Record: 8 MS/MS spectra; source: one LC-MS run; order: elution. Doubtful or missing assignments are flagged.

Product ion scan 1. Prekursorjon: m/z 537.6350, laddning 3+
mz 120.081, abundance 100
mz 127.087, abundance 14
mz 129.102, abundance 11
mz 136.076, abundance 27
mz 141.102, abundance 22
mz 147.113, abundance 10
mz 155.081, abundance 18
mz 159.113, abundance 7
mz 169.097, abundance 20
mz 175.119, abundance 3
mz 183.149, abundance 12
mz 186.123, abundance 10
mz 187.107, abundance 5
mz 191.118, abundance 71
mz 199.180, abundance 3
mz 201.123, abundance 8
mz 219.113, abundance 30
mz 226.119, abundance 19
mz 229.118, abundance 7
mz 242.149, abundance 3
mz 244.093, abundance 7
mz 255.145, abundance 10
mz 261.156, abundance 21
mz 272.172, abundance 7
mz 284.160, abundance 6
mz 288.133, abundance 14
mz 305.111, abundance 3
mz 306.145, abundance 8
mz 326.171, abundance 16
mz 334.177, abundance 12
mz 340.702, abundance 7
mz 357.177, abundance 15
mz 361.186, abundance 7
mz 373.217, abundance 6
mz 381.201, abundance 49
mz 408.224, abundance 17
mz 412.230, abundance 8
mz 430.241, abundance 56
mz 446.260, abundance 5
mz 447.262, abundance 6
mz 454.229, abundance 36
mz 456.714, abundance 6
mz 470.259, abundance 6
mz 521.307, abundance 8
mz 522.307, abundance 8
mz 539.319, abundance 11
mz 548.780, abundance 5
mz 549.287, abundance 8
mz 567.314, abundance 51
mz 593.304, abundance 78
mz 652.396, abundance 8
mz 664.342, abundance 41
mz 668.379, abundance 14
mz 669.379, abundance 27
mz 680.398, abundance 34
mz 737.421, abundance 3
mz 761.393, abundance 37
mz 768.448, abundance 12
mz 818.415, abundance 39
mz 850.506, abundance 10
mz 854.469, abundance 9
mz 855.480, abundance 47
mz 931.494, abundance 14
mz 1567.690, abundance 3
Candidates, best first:
* PIDQLLLGPAYGTPR 99%
Precursor mass error: +0.2 ppm; Neutral mass: 1609.883 Da
Assignments: 175.119 y1 +R, 272.172 y2 +P, 373.217 y3 +T, 430.241 y4 +G, 593.304 y5 +Y, 664.342 y6 +A, 761.393 y7 +P, 381.201 y7 2+, 818.415 y8 +G, 931.494 y9 +L, 326.171 b3 +PID, 454.229 b4 +Q, 567.314 b5 +L, 680.398 b6 +L, 850.506 b8 +LG, 255.145 y2-NH3, 412.230 y4-H2O, 183.149 a2, 539.319 a5, 127.087 int. GP-CO, 141.102 int. PA-CO, 155.081 int. GP, 169.097 int. PA, 201.123 int. ID-CO, 226.119 int. GPA, 229.118 int. ID, 242.149 int. QL, 244.093 int. DQ, 357.177 int. IDQ, 470.259 int. IDQL, 136.076 imm(Y)

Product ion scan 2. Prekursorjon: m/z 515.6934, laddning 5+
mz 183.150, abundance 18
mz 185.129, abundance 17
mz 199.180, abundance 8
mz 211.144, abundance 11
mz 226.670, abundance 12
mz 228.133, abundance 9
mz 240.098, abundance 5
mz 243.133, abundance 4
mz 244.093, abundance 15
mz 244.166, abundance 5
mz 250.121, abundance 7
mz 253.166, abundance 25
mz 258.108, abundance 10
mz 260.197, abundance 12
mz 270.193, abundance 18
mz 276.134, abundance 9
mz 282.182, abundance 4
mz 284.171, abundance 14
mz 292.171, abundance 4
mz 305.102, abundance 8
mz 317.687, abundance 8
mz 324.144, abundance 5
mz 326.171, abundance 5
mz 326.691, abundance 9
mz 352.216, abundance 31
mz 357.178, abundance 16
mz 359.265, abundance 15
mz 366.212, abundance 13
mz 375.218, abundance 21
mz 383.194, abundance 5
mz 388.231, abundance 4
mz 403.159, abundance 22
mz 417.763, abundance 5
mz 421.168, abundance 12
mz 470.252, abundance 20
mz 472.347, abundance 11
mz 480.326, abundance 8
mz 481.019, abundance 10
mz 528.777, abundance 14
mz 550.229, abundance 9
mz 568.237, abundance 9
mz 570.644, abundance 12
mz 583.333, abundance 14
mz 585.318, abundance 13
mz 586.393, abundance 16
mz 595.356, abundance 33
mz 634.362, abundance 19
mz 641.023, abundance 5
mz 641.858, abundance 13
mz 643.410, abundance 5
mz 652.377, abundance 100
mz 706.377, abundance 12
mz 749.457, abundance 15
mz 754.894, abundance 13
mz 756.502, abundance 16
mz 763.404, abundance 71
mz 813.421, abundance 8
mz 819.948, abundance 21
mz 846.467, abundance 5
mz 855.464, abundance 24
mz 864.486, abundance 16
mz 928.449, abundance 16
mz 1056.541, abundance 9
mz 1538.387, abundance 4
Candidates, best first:
* IRPLDGPLAINEILKDTEIWHK via the M+3 peak 99%
Neutral mass: 2573.431 Da (M+3 peak)
Assignments: 284.171 y2 +HK, 470.252 y3 +W, 583.333 y4 +I, 292.171 y4 2+, 813.421 y6 +TE, 928.449 y7 +D, 1056.541 y8 +K, 528.777 y8 2+, 585.318 y9 2+ +L, 641.858 y10 2+ +I, 706.377 y11 2+ +E, 763.404 y12 2+ +N, 819.948 y13 2+ +I, 855.464 y14 2+ +A, 570.644 y14 3+, 270.193 b2 +IR, 480.326 b4 +PL, 595.356 b5 +D, 652.377 b6 +G, 326.691 b6 2+, 375.218 b7 2+ +P, 754.894 y12-NH3 2+, 846.467 y14-H2O 2+, 253.166 b2-NH3, 634.362 b6-H2O, 317.687 b6-H2O 2+, 366.212 b7-H2O 2+, 183.150 int. PL-CO, 185.129 int. LA, 211.144 int. PL, 228.133 int. IN, 243.133 int. EI, 244.093 int. NE, 282.182 int. PLA, 324.144 int. WH, 326.171 int. PLD, 357.178 int. INE, 383.194 int. PLDG

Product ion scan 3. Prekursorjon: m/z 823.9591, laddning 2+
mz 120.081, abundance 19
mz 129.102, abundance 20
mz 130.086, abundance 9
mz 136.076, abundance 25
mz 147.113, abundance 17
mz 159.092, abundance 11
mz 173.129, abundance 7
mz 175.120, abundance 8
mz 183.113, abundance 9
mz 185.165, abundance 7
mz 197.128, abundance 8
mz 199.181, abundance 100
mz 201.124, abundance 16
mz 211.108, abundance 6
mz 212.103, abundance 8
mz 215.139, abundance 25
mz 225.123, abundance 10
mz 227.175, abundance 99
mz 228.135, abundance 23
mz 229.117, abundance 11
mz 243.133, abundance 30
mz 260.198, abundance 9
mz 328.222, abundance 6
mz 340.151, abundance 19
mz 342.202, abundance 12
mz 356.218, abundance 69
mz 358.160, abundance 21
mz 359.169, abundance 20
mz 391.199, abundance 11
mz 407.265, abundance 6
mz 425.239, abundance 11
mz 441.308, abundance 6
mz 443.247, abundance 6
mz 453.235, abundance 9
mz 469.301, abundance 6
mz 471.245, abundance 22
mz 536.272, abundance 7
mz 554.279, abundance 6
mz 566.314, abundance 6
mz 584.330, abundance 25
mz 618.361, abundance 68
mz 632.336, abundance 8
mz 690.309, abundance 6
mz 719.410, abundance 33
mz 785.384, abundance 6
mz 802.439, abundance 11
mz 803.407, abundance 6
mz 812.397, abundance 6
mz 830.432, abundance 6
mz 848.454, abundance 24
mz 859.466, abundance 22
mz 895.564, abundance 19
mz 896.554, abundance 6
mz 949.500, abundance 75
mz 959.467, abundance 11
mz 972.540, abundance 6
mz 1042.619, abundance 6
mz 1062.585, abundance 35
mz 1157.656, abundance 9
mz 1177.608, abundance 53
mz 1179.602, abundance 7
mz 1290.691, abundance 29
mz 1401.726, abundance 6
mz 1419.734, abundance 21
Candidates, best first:
* LLELDITETPNFIK via the M+1 peak 99%
Neutral mass: 1645.904 Da (M+1 peak)
Assignments: 147.113 y1 +K, 260.198 y2 +I, 407.265 y3 +F, 618.361 y5 +PN, 719.410 y6 +T, 848.454 y7 +E, 949.500 y8 +T, 1062.585 y9 +I, 1177.608 y10 +D, 1290.691 y11 +L, 1419.734 y12 +E, 227.175 b2 +LL, 356.218 b3 +E, 469.301 b4 +L, 584.330 b5 +D, 129.102 y1-H2O, 130.086 y1-NH3, 1401.726 y12-H2O, 566.314 b5-H2O, 199.181 a2, 328.222 a3, 441.308 a4, 197.128 int. IT-H2O, 201.124 int. LD-CO, 212.103 int. PN, 215.139 int. IT, 225.123 int. LE-H2O, 229.117 int. LD, 243.133 int. LE, 340.151 int. ELD-H2O, 342.202 int. LDI, 358.160 int. ELD, 359.169 int. PNF, 443.247 int. LDIT, 471.245 int. LELD, 120.081 imm(F)

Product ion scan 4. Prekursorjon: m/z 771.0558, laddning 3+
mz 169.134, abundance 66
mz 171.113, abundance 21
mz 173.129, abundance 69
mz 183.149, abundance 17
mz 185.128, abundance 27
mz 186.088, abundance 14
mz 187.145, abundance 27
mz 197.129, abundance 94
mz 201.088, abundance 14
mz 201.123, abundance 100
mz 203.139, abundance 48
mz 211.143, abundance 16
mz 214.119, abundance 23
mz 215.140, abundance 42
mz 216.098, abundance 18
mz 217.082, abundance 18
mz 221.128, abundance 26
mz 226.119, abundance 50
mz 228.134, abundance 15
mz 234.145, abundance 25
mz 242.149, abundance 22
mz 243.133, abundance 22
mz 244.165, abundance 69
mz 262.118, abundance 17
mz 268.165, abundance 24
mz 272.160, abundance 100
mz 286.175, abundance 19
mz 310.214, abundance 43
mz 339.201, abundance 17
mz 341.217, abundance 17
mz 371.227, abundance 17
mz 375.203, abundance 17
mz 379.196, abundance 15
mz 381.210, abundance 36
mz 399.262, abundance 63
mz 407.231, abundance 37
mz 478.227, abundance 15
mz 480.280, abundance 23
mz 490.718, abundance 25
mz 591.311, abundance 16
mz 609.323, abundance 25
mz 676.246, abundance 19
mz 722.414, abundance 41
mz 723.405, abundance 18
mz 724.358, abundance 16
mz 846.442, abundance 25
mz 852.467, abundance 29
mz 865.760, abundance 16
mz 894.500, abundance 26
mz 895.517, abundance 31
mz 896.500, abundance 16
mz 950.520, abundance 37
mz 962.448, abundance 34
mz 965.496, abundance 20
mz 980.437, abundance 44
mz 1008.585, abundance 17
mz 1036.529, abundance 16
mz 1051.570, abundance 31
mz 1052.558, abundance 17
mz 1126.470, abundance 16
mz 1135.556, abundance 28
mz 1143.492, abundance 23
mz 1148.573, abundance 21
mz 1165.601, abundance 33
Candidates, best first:
* SLAVNGSTDAEVNTDILEVFSK via the M+2 peak 85%
* SLAVN(deam)GSTDAEVNTDILEVFSK via the M+1 peak 15%
Either deamidation, or the instrument picked a heavier isotope.
Neutral mass: 2310.146 Da (M+2 peak)
Assignments, taking the likeliest candidate: 234.145 y2 +SK, 381.210 y3 +F, 480.280 y4 +V, 609.323 y5 +E, 722.414 y6 +L, 950.520 y8 +DI, 1051.570 y9 +T, 1165.601 y10 +N, 201.123 b2 +SL, 272.160 b3 +A, 371.227 b4 +V, 591.311 y5-H2O, 1148.573 y10-NH3, 173.129 a2, 244.165 a3

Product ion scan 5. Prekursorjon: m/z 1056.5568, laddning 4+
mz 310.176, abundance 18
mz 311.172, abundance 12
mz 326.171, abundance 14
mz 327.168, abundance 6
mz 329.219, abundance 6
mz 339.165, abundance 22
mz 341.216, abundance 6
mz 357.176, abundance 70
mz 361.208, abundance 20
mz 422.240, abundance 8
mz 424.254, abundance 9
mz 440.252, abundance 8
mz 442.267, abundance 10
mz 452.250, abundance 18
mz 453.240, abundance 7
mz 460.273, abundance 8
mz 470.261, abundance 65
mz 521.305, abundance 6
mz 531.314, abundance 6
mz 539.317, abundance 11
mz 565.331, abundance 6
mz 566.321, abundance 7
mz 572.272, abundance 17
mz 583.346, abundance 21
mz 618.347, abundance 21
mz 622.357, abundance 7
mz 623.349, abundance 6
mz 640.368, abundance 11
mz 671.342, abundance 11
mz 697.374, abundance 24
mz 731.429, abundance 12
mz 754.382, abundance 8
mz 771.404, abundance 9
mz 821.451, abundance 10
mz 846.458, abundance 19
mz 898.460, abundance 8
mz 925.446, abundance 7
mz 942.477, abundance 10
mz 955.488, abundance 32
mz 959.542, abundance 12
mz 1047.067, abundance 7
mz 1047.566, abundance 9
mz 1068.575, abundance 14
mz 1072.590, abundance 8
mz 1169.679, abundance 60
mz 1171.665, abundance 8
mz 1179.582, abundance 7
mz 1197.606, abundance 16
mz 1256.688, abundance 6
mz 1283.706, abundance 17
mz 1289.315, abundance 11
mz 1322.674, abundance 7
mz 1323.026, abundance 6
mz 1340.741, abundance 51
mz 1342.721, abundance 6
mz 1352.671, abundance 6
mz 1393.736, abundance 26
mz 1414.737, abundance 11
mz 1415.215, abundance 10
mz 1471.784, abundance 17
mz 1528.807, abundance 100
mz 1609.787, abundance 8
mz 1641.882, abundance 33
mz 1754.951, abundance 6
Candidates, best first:
* ASVVSIIEASLEDIKSQDEKIENISEPVELGNLVFDYK via the M+2 peak 50%
* ASVVSIIEASLEDIKSQDEKIEN(deam)ISEPVELGNLVFDYK via the M+1 peak 10%
Either deamidation, or the instrument picked a heavier isotope.
Neutral mass: 4222.198 Da (M+2 peak)
Assignments, taking the likeliest candidate: 310.176 y2 +YK, 572.272 y4 +FD, 671.342 y5 +V, 898.460 y7 +NL, 955.488 y8 +G, 1068.575 y9 +L, 1197.606 y10 +E, 1393.736 y12 +PV, 697.374 y12 2+, 1609.787 y14 +SE, 1414.737 b26 2+, 327.168 y5-H2O 2+, 539.317 b6-H2O, 326.171 int. EPV, 329.219 int. IKS, 339.165 int. IEN-H2O, 357.176 int. IEN, 470.261 int. IENI

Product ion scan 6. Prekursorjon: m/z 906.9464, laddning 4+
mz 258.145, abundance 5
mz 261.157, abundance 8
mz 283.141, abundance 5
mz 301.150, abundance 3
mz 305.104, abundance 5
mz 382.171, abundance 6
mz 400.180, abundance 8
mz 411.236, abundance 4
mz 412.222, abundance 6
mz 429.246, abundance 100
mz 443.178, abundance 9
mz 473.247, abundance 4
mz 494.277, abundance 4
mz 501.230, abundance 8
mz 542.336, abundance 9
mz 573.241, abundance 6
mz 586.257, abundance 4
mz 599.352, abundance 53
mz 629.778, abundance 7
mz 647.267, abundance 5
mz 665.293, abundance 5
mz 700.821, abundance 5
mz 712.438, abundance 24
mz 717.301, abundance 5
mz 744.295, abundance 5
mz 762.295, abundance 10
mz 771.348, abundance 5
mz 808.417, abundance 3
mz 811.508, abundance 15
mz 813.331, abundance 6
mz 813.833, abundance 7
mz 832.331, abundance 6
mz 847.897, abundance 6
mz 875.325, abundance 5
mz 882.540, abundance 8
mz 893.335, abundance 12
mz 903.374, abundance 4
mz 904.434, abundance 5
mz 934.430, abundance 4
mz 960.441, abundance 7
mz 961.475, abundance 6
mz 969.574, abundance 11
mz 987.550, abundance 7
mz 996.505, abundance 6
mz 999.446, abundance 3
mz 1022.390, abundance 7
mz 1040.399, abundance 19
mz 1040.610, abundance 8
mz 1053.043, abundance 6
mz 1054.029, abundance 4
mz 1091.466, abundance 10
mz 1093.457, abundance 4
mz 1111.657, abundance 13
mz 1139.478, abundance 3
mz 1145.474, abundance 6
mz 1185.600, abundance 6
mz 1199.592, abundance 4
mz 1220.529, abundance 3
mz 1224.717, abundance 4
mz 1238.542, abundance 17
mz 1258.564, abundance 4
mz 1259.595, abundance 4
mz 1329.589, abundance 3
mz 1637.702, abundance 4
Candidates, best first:
* VVPTEDGFDMFPSSQWM(ox)DANQLAASAVLGIPANK via the M+2 peak 80%
* VVPTEDGFDMFPSSQWM(ox)DAN(deam)QLAASAVLGIPANK via the M+1 peak 5%
Either deamidation, or the instrument picked a heavier isotope.
Neutral mass: 3623.756 Da (M+2 peak)
Assignments, taking the likeliest candidate: 261.157 y2 +NK, 429.246 y4 +PA, 542.336 y5 +I, 599.352 y6 +G, 712.438 y7 +L, 811.508 y8 +V, 882.540 y9 +A, 969.574 y10 +S, 1040.610 y11 +A, 1111.657 y12 +A, 1224.717 y13 +L, 960.441 b9, 1091.466 b10 +M, 1238.542 b11 +F, 1637.702 b15, 411.236 y4-H2O, 412.222 y4-NH3, 1220.529 b11-H2O, 258.145 int. SAV, 283.141 int. PAN, 301.150 int. AASA, 443.178 int. PTED, 647.267 int. PTEDGF

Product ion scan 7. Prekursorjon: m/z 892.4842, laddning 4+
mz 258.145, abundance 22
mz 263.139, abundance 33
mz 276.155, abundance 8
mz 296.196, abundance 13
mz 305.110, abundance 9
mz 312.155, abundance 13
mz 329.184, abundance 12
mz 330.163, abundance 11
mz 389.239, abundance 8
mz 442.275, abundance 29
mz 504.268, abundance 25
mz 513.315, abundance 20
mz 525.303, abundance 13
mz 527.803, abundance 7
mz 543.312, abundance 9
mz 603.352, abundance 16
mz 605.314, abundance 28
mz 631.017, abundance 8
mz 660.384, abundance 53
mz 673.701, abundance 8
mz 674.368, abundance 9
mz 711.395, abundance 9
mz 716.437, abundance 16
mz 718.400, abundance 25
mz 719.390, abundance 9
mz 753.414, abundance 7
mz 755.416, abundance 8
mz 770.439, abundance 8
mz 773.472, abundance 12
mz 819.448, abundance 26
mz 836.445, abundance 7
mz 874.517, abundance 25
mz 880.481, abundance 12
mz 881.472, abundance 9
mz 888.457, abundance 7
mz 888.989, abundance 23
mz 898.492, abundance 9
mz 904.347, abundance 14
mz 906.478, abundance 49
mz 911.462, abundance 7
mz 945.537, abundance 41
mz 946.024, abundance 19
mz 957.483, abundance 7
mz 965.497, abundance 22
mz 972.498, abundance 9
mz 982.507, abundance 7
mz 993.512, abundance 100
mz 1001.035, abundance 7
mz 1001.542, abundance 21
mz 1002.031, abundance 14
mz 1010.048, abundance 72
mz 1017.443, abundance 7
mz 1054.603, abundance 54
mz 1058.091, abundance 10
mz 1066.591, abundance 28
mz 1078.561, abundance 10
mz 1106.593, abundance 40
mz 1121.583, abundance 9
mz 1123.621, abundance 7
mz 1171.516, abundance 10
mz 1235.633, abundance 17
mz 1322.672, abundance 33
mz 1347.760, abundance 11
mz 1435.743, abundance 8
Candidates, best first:
* TGVATLNLQRPPVN(deam)SLNLEILSEISSTLTDLEK 90%
* TGVATLNLQRPPVNSLN(deam)LEILSEISSTLTDLEK 5%
These differ only in where the modification sits.
Precursor mass error: -0.4 ppm; Neutral mass: 3565.908 Da
Assignments, taking the likeliest candidate: 276.155 y2 +EK, 389.239 y3 +L, 504.268 y4 +D, 605.314 y5 +T, 718.400 y6 +L, 819.448 y7 +T, 906.478 y8 +S, 993.512 y9 +S, 1106.593 y10 +I, 1235.633 y11 +E, 1322.672 y12 +S, 1435.743 y13 +L, 258.145 b3 +TGV, 329.184 b4 +A, 543.312 b6 +TL, 770.439 b8 +NL, 898.492 b9 +Q, 1054.603 b10 +R, 527.803 b10 2+, 1347.760 b13 +PPV, 888.989 b17 2+, 945.537 b18 2+ +L, 1010.048 b19 2+ +E, 1066.591 b20 2+ +I, 525.303 b6-H2O, 753.414 b8-NH3, 880.481 b9-H2O, 881.472 b9-NH3, 1001.035 b19-H2O 2+, 1001.542 b19-NH3 2+, 312.155 int. PVN(deam)

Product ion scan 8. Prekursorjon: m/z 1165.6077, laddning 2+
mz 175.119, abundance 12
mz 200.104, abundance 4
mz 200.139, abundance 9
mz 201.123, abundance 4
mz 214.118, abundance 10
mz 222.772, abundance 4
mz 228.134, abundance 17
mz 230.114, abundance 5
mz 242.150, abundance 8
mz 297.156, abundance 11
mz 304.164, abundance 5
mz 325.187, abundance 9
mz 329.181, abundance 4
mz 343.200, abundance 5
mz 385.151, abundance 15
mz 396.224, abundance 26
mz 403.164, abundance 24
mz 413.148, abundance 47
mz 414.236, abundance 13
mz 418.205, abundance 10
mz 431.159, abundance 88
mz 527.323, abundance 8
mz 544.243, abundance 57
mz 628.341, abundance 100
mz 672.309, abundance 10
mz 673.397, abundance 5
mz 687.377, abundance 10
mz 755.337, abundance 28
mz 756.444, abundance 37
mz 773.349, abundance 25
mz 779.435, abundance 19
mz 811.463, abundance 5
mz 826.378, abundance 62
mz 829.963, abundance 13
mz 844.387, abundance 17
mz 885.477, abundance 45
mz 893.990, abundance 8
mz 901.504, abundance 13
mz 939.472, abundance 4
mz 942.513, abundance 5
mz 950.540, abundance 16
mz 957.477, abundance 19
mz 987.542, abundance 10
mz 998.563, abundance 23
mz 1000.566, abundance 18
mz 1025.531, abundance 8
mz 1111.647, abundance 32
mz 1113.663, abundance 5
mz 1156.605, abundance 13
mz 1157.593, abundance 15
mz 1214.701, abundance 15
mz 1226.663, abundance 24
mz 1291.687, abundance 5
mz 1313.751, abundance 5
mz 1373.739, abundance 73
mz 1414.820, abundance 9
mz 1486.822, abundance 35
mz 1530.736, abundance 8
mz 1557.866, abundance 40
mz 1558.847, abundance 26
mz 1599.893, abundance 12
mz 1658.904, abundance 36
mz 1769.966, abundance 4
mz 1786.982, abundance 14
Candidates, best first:
* C(pyrocam)TSVLQTAIFDLIEKPLNER 70%
Neutral mass: 2329.201 Da
Assignments: 175.119 y1 +R, 304.164 y2 +E, 418.205 y3 +N, 628.341 y5 +PL, 756.444 y6 +K, 885.477 y7 +E, 998.563 y8 +I, 1111.647 y9 +L, 1226.663 y10 +D, 1373.739 y11 +F, 687.377 y11 2+, 1486.822 y12 +I, 1557.866 y13 +A, 779.435 y13 2+, 1658.904 y14 +T, 829.963 y14 2+, 1786.982 y15 +Q, 893.990 y15 2+, 950.540 y16 2+ +L, 431.159 b4, 544.243 b5 +L, 672.309 b6 +Q, 773.349 b7 +T, 844.387 b8 +A, 957.477 b9 +I, 1769.966 y15-NH3, 413.148 b4-H2O, 755.337 b7-H2O, 826.378 b8-H2O, 939.472 b9-H2O, 403.164 a4, 1156.605 precursor-H2O 2+, 200.139 int. LN-CO, 228.134 int. LN, 230.114 int. QT, 242.150 int. LQ, 325.187 int. PLN, 343.200 int. LQT, 414.236 int. LQTA

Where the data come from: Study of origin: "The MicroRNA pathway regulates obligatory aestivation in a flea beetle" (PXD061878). Organism: Psylliodes chrysocephalus. The proteins had been digested by trypsin. Spectra were recorded on Q Exactive using HCD fragmentation.